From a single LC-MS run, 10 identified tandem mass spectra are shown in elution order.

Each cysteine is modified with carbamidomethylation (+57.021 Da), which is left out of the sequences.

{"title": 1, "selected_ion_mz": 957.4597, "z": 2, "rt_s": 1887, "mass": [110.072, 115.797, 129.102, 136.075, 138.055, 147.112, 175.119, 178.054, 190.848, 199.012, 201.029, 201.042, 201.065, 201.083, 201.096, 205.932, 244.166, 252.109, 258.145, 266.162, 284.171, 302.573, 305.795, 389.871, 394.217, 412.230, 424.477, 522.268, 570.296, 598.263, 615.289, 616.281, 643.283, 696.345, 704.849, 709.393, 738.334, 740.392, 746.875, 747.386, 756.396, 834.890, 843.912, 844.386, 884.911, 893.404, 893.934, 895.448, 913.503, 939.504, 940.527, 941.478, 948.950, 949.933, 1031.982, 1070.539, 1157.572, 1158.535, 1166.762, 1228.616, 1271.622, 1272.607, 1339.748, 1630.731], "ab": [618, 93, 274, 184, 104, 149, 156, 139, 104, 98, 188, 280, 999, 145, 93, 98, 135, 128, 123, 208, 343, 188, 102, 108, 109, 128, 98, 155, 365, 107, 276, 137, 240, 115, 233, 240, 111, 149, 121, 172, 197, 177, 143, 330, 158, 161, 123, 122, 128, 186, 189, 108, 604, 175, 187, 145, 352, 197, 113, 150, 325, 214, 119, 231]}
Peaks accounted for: 110.072 [immonium H] | 948.950 [prec-NH3 2+] | 570.296 [y5] | 1157.572 [y12] | 284.171 [y2] | 1271.622 [y13] | 615.289 [a5] | 129.102 [y1-H2O] | 643.283 [b5] | 704.849 [y14 2+] | 1630.731 [b16] | 266.162 [y2-H2O] | 756.396 [y7] | 136.075 [immonium Y] | 834.890 [y16-NH3 2+] | 147.112 [y1] | 1070.539 [y11] | 412.230 [y3] | 258.145 [int(SGL)] | 696.345 [y14-NH3 2+] | 394.217 [y3-H2O]
Ranked matches:
1) LDYNHNSGSGLSVSAQHK, probability 99%
Mods: none
Elemental formula: C80H124N26O29
Calculated monoisotopic mass: 1912.9028 Da
Error: +1.1 ppm

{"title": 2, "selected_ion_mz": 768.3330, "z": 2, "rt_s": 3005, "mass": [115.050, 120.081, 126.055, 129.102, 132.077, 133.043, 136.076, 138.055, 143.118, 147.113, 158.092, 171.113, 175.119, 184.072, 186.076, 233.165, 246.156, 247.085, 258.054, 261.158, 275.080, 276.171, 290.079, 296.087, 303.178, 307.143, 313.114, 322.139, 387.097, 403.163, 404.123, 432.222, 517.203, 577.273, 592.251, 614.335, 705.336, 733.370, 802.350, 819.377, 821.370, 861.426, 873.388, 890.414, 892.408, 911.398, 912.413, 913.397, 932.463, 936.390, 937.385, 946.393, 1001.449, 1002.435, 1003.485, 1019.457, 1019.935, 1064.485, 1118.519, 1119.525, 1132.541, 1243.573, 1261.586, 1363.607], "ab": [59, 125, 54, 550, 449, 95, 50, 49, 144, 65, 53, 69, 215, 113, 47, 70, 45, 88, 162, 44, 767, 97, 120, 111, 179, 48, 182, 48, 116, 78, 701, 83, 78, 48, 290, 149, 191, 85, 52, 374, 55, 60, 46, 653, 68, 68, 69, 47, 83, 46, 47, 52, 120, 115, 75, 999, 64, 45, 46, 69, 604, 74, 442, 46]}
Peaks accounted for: 1019.457 [y8] | 275.080 [b2] | 404.123 [b3] | 890.414 [y7] | 1132.541 [y9] | 1261.586 [y10] | 819.377 [y6] | 592.251 [y4] | 175.119 [y1] | 705.336 [y5] | 303.178 [y2] | 258.054 [b2-NH3] | 290.079 [int(CE)] | 1001.449 [y8-H2O] | 387.097 [b3-NH3] | 1002.435 [y8-NH3] | 133.043 [immonium C(cam)] | 247.085 [a2] | 432.222 [y3] | 517.203 [b4] | 403.163 [int(CEI)] | 1243.573 [y10-H2O] | 158.092 [y1-NH3] | 802.350 [y6-NH3] | 873.388 [y7-NH3]
Ranked matches:
1) NCEIEANLCEQR, probability 99%
Mods: only the fixed ones
Elemental formula: C59H98N20O24S2
Calculated monoisotopic mass: 1534.6504 Da
Error: +0.7 ppm
Source protein: Basement membrane-specific heparan sulfate proteoglycan core protein (GEV33_012193, A0A8J6HA11)
Protein positions: 3570-3581

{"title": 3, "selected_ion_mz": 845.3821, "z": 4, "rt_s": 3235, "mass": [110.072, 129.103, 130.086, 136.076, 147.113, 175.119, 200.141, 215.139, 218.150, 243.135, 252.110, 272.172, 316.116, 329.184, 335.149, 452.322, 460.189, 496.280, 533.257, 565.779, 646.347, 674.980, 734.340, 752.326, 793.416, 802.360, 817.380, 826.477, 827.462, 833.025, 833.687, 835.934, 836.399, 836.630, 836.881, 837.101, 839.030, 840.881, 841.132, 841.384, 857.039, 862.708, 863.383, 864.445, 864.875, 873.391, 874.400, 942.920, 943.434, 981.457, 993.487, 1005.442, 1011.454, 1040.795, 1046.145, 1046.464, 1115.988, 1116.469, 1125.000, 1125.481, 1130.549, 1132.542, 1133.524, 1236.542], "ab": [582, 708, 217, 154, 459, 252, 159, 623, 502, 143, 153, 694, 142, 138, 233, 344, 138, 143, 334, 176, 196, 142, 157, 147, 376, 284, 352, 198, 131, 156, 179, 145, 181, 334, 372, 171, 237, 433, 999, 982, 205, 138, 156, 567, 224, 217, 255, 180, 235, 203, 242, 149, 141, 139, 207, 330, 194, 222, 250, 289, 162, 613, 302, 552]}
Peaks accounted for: 841.132 [prec-NH3 4+] | 841.384 [prec-NH3 4+ isotope] | 129.103 [y1-H2O] | 215.139 [a2] | 110.072 [immonium H] | 864.445 [y8] | 218.150 [y2] | 147.113 [y1] | 840.881 [prec-H2O 4+] | 793.416 [y7] | 817.380 [y14 2+] | 533.257 [y5] | 874.400 [y15 2+] | 1125.000 [b18 2+] | 993.487 [y9] | 839.030 [b20 3+] | 864.875 [b14-NH3 2+] | 1116.469 [b18-NH3 2+] | 873.391 [b14 2+] | 130.086 [y1-NH3] | 1046.145 [y26 3+] | 646.347 [y6] | 1115.988 [b18-H2O 2+] | 942.920 [y16 2+] | 565.779 [y10 2+] | 1130.549 [y10] | 200.141 [y2-H2O] | 136.076 [immonium Y] | 252.110 [int(HN)] | 243.135 [b2] | 316.116 [int(GEE)] | 1011.454 [y17 2+] | 862.708 [b21 3+] | 329.184 [y3-H2O]
Ranked matches:
1) ELSDKEHFQNEHHNPQYDHEAFLGEEAK, probability 90%
Mods: none
Elemental formula: C147H208N42O51
Calculated monoisotopic mass: 3377.4974 Da
Error: +0.6 ppm
Source protein: Reticulocalbin-3 (GEV33_013324, A0A8J6L2S1)
Protein positions: 106-133

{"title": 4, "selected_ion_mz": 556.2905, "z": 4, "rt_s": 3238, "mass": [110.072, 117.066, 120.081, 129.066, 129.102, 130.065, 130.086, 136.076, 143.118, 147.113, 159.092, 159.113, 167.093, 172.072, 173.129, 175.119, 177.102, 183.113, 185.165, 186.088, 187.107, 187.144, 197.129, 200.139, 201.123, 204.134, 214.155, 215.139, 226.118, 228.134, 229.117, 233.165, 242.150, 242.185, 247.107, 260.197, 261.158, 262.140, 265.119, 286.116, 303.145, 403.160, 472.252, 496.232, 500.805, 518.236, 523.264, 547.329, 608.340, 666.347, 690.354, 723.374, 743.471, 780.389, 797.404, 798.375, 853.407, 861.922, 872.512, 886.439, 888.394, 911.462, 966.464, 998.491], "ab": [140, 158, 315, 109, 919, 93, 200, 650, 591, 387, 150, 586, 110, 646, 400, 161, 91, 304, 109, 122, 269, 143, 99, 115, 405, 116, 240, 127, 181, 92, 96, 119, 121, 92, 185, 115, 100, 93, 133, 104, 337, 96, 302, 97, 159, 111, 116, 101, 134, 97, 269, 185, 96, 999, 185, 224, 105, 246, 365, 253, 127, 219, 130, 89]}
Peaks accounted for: 129.102 [y1-H2O] | 159.113 [a2] | 147.113 [y1] | 472.252 [y5] | 187.107 [b2] | 690.354 [b13 2+] | 861.922 [y16 2+] | 911.462 [y17 2+] | 130.086 [y1-NH3] | 797.404 [y15 2+] | 110.072 [immonium H] | 204.134 [y2] | 853.407 [y16-NH3 2+] | 261.158 [y3]
Ranked matches:
1) SVITVEGNTLHEVQKDPNGGK, probability 90%
Mods: none
Elemental formula: C94H156N28O34
Calculated monoisotopic mass: 2221.1339 Da
Error: -0.4 ppm
Source protein: Fatty acid-binding protein, muscle (GEV33_010106, A0A8J6HDJ3)
Protein positions: 85-105

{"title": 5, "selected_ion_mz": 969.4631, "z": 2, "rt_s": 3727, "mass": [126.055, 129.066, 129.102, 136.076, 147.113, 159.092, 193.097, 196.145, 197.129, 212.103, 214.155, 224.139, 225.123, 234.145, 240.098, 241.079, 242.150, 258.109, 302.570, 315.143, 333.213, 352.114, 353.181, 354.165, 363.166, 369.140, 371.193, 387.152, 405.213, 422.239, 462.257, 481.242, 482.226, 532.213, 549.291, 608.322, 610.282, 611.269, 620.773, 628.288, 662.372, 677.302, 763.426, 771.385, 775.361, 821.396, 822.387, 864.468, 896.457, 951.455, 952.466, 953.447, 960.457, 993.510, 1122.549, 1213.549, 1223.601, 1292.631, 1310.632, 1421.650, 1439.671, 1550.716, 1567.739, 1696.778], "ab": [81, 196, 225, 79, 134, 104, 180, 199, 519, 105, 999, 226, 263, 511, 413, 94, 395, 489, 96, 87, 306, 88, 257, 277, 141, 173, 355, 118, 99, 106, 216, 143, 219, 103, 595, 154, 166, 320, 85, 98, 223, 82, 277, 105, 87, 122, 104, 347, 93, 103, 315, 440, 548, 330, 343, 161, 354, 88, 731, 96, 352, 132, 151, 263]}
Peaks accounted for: 214.155 [a2] | 1310.632 [y12] | 549.291 [y5] | 960.457 [prec-H2O 2+] | 234.145 [y2] | 258.109 [int(EQ)] | 240.098 [int(EQ-H2O)] | 242.150 [b2] | 371.193 [b3] | 1223.601 [y11] | 1439.671 [y13] | 864.468 [y8] | 1122.549 [y10] | 993.510 [y9] | 611.269 [b5-NH3] | 333.213 [y3] | 354.165 [b3-NH3] | 763.426 [y7] | 1696.778 [y15] | 225.123 [b2-NH3] | 353.181 [b3-H2O] | 224.139 [b2-H2O] | 129.102 [y1-H2O] | 662.372 [y6] | 482.226 [b4-NH3] | 462.257 [y4] | 369.140 [int(EQE-H2O)] | 610.282 [b5-H2O] | 1567.739 [y14] | 481.242 [b4-H2O] | 147.113 [y1] | 1550.716 [y14-NH3] | 387.152 [int(EQE)] | 628.288 [b5] | 1292.631 [y12-H2O] | 775.361 [y14-H2O 2+]
Ranked matches:
1) QIEQESTEETTLSEVSK, probability 99%
Mods: none
Elemental formula: C79H132N20O36
Calculated monoisotopic mass: 1936.9113 Da
Error: +0.2 ppm
Source protein: Uncharacterized protein (GEV33_011223, A0A8J6LA02)
Protein positions: 59-75

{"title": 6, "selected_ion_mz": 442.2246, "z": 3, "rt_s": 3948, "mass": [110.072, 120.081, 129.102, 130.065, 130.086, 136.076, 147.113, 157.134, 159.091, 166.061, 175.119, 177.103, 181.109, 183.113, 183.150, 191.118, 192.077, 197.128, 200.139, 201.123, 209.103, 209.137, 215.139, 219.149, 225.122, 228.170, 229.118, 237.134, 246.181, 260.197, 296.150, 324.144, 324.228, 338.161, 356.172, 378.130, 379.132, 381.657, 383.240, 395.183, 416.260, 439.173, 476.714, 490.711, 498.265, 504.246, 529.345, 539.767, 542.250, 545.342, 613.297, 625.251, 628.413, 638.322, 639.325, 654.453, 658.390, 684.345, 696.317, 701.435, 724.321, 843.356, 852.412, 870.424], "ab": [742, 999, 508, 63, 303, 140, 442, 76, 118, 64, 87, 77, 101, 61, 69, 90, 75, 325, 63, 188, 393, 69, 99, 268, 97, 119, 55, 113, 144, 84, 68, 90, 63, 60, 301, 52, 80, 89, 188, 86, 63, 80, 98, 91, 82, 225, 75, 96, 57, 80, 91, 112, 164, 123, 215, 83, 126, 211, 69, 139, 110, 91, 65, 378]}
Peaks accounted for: 120.081 [immonium F] | 110.072 [immonium H] | 129.102 [y1-H2O] | 147.113 [y1] | 209.103 [int(AH)] | 870.424 [y6] | 130.086 [y1-NH3] | 356.172 [int(FAH)] | 219.149 [a2] | 504.246 [y7 2+] | 684.345 [y5] | 383.240 [y3] | 246.181 [y2] | 228.170 [y2-H2O] | 159.091 [immonium W] | 237.134 [int(HV)] | 625.251 [int(HWWD)] | 181.109 [int(AH-CO)] | 539.767 [y8 2+] | 613.297 [y9 2+] | 324.144 [int(HW)] | 395.183 [int(AHW)] | 498.265 [y4] | 439.173 [int(WDH)] | 296.150 [int(HW-CO)] | 852.412 [y6-H2O] | 542.250 [int(FAHW)]
Ranked matches:
1) VFAHWWDHVK, probability 99%
Mods: none
Elemental formula: C66H85N17O13
Calculated monoisotopic mass: 1323.6513 Da
Error: +0.5 ppm

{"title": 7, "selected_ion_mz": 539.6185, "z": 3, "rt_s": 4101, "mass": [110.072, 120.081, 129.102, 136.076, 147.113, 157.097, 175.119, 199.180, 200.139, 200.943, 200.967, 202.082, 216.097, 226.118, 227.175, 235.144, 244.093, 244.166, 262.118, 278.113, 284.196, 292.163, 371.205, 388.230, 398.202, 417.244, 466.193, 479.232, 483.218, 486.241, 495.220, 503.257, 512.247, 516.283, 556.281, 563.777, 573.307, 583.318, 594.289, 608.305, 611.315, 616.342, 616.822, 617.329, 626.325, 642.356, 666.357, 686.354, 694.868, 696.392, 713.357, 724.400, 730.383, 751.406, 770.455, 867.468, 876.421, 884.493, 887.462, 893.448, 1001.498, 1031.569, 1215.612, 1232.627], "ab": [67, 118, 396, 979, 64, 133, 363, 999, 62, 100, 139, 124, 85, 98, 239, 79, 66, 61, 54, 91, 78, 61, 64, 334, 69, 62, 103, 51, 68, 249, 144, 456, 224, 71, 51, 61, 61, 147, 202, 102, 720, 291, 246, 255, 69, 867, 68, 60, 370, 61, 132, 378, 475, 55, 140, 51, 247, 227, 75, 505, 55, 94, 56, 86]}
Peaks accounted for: 136.076 [immonium Y] | 611.315 [b6] | 893.448 [y7] | 730.383 [y6] | 503.257 [y4] | 724.400 [b7] | 175.119 [y1] | 388.230 [y3] | 616.342 [y5] | 876.421 [y7-NH3] | 512.247 [b5] | 594.289 [b6-NH3] | 583.318 [a6] | 495.220 [b5-NH3] | 713.357 [y6-NH3] | 278.113 [int(YN)] | 887.462 [b8] | 398.202 [b4] | 371.205 [y3-NH3] | 1001.498 [b9]
Ranked matches:
1) KGPDNVIYNLDNVR, probability 99%
Mods: none
Elemental formula: C70H113N21O23
Calculated monoisotopic mass: 1615.8318 Da
Error: +1.1 ppm
Source protein: Apolipophorin (GEV33_014302, A0A8J6LD42)
Protein positions: 1121-1134
Apparently also in the isolation window: LIGVSNFNKPQIER (3+), giving 227.175 [b2] | 284.196 [b3] | 417.244 [y3] | 642.356 [y5] | 770.455 [y6] | 884.493 [y7] | 1031.569 [y8]

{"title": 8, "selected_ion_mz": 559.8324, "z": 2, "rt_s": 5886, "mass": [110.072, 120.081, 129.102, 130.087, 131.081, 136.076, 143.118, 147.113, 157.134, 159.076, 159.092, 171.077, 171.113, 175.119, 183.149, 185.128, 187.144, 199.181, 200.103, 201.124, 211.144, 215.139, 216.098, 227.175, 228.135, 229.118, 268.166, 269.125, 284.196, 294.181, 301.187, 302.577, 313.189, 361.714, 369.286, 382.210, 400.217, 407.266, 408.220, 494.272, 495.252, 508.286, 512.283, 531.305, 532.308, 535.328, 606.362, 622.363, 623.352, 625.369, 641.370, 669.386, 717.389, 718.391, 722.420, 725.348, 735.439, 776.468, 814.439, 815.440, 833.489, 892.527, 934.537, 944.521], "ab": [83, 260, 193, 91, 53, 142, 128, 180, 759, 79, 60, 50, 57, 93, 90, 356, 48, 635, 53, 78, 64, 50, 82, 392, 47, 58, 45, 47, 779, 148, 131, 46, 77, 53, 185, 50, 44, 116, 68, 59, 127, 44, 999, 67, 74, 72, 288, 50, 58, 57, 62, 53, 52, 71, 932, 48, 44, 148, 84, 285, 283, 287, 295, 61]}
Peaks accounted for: 157.134 [a2] | 185.128 [b2] | 934.537 [y9] | 606.362 [y5] | 833.489 [y8] | 120.081 [immonium F] | 129.102 [y1-H2O] | 147.113 [y1] | 294.181 [y2] | 776.468 [y7] | 407.266 [y3] | 130.087 [y1-NH3] | 216.098 [int(TGG)] | 313.189 [int(IAQ)] | 535.328 [y4] | 382.210 [b5-H2O] | 228.135 [int(GGI)] | 268.166 [b3-H2O] | 400.217 [b5]
Ranked matches:
1) ALTGGIAQLFK, probability 99%
Mods: none
Elemental formula: C52H87N13O14
Calculated monoisotopic mass: 1117.6495 Da
Error: +0.6 ppm
Source protein: Dihydrolipoyl dehydrogenase (GEV33_007518, A0A8J6LIR6)
Protein positions: 122-132

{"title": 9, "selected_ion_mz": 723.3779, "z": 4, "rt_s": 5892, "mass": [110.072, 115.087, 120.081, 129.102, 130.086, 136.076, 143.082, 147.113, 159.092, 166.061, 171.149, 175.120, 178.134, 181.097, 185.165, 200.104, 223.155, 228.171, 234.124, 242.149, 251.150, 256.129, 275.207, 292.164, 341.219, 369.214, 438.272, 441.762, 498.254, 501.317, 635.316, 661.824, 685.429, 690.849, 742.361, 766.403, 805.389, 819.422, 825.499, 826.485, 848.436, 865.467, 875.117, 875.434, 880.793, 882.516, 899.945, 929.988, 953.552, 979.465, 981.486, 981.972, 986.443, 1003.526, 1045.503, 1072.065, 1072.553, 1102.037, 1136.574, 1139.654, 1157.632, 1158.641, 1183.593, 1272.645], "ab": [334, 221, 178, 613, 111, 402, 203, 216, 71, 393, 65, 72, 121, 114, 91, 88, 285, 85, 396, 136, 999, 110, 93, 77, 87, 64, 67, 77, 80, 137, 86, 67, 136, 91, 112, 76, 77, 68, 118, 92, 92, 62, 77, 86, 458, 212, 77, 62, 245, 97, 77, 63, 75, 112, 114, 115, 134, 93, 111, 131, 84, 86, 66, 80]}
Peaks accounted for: 251.150 [b2] | 129.102 [y1-H2O] | 880.793 [y22 3+] | 136.076 [immonium Y] | 110.072 [immonium H] | 223.155 [a2] | 147.113 [y1] | 120.081 [immonium F] | 242.149 [int(QL)] | 1003.526 [y16 2+] | 130.086 [y1-NH3] | 1136.574 [y18 2+] | 256.129 [int(PSA)] | 275.207 [y2] | 848.436 [y21 3+] | 1158.641 [y9 isotope] | 635.316 [int(PSALEH)] | 1157.632 [y9] | 498.254 [int(PSALE)] | 292.164 [int(YK)] | 819.422 [y20 3+] | 438.272 [y3] | 369.214 [int(PSAL)] | 865.467 [y14 2+] | 929.988 [y15 2+]
Ranked matches:
1) LHPSALEHFETSLRDPAFYQLYKK, probability 99%
Mods: none
Elemental formula: C135H200N34O37
Calculated monoisotopic mass: 2889.4814 Da
Error: +0.4 ppm

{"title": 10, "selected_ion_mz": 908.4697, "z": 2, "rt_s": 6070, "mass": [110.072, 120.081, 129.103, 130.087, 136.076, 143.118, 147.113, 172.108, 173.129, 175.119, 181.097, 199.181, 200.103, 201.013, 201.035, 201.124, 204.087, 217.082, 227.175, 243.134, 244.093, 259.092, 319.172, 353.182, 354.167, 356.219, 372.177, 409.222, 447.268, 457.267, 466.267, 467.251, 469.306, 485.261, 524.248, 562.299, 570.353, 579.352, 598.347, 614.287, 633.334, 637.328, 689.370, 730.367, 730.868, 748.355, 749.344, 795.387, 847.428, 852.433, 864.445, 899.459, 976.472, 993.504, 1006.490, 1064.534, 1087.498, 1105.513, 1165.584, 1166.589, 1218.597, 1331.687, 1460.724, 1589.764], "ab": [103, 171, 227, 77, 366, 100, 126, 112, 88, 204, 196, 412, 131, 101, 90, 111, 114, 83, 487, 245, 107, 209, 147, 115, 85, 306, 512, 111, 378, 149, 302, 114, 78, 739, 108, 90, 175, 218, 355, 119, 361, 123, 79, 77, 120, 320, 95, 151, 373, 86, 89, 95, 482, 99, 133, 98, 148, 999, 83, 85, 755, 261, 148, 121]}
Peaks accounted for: 1105.513 [y10] | 1218.597 [y11] | 485.261 [b4] | 372.177 [int(LEE)] | 227.175 [b2] | 976.472 [y9] | 199.181 [a2] | 447.268 [y4] | 847.428 [y8] | 633.334 [y6] | 598.347 [b5] | 748.355 [y7] | 356.219 [b3] | 1331.687 [y12] | 243.134 [int(LE)] | 259.092 [int(EE)] | 175.119 [y1] | 570.353 [a5] | 795.387 [y14 2+] | 457.267 [a4] | 1460.724 [y13] | 1087.498 [y10-H2O] | 319.172 [y3] | 1589.764 [y14] | 730.868 [y13 2+] | 467.251 [b4-H2O] | 899.459 [prec-H2O 2+] | 562.299 [y5] | 354.167 [int(LEE-H2O)]
Ranked matches:
1) ILEELIEEVDADKSGR, probability 99%
Mods: none
Elemental formula: C77H130N20O30
Calculated monoisotopic mass: 1814.9262 Da
Error: -0.7 ppm
Source protein: EF-hand domain-containing protein (GEV33_011370, A0A8J6L9X2)
Protein positions: 128-143
Apparently also in the isolation window: ESTDTDTAEQVIDSFR (2+), giving 217.082 [b2] | 409.222 [y3] | 524.248 [y4] | 637.328 [y5] | 993.504 [y8] | 1064.534 [y9] | 1165.584 [y10]

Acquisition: The specimen is from Tenebrio molitor. The study profiles the proteomes of adult yellow mealworm gonads to follow reproductive ageing. Ovaries and testes were taken from one eclosion cohort at 1, 20 and 50 days after eclosion: newly emerged adults, peak oviposition and post-peak. Recorded for this sample: material: ovary; time: 1 days post-eclosion. The proteins underwent trypsin digestion. Fragment spectra were generated by HCD and measured on Q Exactive HF.